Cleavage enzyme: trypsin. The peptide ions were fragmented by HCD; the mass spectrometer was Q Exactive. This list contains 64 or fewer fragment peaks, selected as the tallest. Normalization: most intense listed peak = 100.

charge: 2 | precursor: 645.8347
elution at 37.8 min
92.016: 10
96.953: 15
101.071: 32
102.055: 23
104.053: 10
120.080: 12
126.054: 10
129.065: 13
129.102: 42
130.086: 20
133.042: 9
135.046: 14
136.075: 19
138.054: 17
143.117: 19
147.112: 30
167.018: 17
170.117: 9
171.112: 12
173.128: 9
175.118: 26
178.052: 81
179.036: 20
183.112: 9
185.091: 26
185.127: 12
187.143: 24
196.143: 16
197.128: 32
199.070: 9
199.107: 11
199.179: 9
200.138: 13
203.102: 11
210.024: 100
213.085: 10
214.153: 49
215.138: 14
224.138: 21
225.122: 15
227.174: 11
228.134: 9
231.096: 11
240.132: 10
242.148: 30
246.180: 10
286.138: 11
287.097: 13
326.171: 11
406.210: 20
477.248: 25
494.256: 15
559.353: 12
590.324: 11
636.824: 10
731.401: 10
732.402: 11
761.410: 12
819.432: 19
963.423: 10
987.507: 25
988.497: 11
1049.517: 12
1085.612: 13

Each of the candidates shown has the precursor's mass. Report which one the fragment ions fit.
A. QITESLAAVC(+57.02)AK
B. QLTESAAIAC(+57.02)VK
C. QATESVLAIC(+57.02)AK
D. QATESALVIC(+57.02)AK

Pick B, QLTESAAIAC(+57.02)VK. The b and y ions that match come to 6 for A, 9 for B, 1 for C and 2 for D.

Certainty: 99%
Explained peaks: 101.071 -> a1, 102.055 -> immonium E, 129.102 -> y1-H2O, 130.086 -> y1-NH3, 133.042 -> immonium C(cam), 147.112 -> y1, 214.153 -> a2, 224.138 -> b2-H2O, 225.122 -> b2-NH3, 242.148 -> b2, 246.180 -> y2, 326.171 -> b3-NH3, 406.210 -> y3, 477.248 -> y4, 590.324 -> y5, 636.824 -> precursor-H2O++, 732.402 -> y7, 819.432 -> y8, 1049.517 -> y10